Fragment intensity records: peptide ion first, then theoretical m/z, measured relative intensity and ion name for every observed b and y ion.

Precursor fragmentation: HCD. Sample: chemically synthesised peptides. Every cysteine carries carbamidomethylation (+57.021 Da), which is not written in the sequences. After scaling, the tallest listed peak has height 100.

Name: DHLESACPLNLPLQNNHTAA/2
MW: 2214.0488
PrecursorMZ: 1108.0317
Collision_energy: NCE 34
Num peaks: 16
253.0931 100 b2
366.1772 54 b3
399.1987 9 y4
495.2198 43 b4
582.2518 20 b5
627.2845 8 y6
653.2889 14 b6
755.3431 4 y7
813.3196 25 b7
965.4799 34 y9
1023.4564 6 b9
1050.5182 4 y19 2+
1078.5640 8 y10
1137.4994 11 b10
1250.5834 10 b11
1402.7438 7 y13

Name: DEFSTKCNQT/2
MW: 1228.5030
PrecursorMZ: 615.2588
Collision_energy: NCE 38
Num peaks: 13
120.0655 11 y1
245.0768 100 b2
248.1241 4 y2
362.1670 1 y3
392.1452 9 b3
479.1772 2 b4
522.1977 4 y4
650.2927 9 y5
751.3403 6 y6
838.3723 10 y7
868.3505 2 b7
982.3935 2 b8
985.4407 2 y8

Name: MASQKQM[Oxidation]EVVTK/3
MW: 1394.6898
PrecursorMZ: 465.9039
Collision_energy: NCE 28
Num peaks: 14
147.1128 11 y1
203.0849 19 b2
248.1605 15 y2
290.1169 4 b3
347.2289 6 y3
446.2973 3 y4
489.7681 14 y8 2+
553.7974 8 y9 2+
597.3134 83 y10 2+
625.2994 3 b11 2+
632.8319 100 y11 2+
722.3753 6 y6
850.4339 7 y7
978.5289 5 y8

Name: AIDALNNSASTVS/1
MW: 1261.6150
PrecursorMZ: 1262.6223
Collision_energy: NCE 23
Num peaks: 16
300.1554 3 b3
371.1925 18 b4
484.2766 20 b5
551.2672 3 y6
598.3195 21 b6
665.3101 18 y7
712.3624 44 b7
779.3530 33 y8
799.3945 57 b8
870.4316 80 b9
892.4371 15 y9
957.4636 56 b10
963.4742 8 y10
1058.5112 39 b11
1078.5011 10 y11
1157.5797 100 b12

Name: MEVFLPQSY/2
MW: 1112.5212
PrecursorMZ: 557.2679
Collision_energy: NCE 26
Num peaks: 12
182.0812 73 y1
261.0904 30 b2
269.1132 63 y2
360.1588 32 b3
494.2245 100 y4
507.2272 27 b4
607.3086 10 y5
620.3112 51 b5
717.3640 6 b6
845.4226 10 b7
853.4454 6 y7
932.4546 16 b8

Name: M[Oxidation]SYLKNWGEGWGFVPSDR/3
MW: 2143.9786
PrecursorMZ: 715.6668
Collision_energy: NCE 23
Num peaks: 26
175.1190 2 y1
235.0747 8 b2
237.6190 4 y4 2+
287.1532 2 y5 2+
398.1380 10 b3
474.2307 82 y4
482.2378 10 y8 2+
510.7485 2 y9 2+
511.2221 8 b4
563.2553 8 b9 2+
573.2991 32 y5
591.7661 12 b10 2+
684.8057 26 b11 2+
713.3165 34 b12 2+
720.3675 34 y6
777.3890 100 y7
786.8506 14 b13 2+
817.8892 4 y14 2+
836.3848 10 b14 2+
874.4312 8 y15 2+
939.4393 4 b7
963.4683 10 y8
996.4608 4 b8
1020.4897 12 y9
1125.5034 12 b9
1182.5248 16 b10

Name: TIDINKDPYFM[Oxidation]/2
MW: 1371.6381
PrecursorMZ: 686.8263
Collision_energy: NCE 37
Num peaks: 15
166.0532 100 y1
215.1390 54 b2
313.1216 98 y2
330.1660 67 b3
443.2500 3 b4
476.1850 8 y3
573.2377 83 y4
685.3879 3 b6
688.2647 11 y5
800.4149 18 b7
816.3597 6 y6
930.4026 12 y7
1043.4867 4 y8
1060.5310 4 b9
1158.5135 6 y9

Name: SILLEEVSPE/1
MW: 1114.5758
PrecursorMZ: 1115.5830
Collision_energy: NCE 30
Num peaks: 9
201.1234 24 b2
245.1132 55 y2
314.2074 100 b3
332.1452 20 y3
427.2915 28 b4
556.3341 39 b5
685.3767 42 b6
784.4451 16 b7
871.4771 21 b8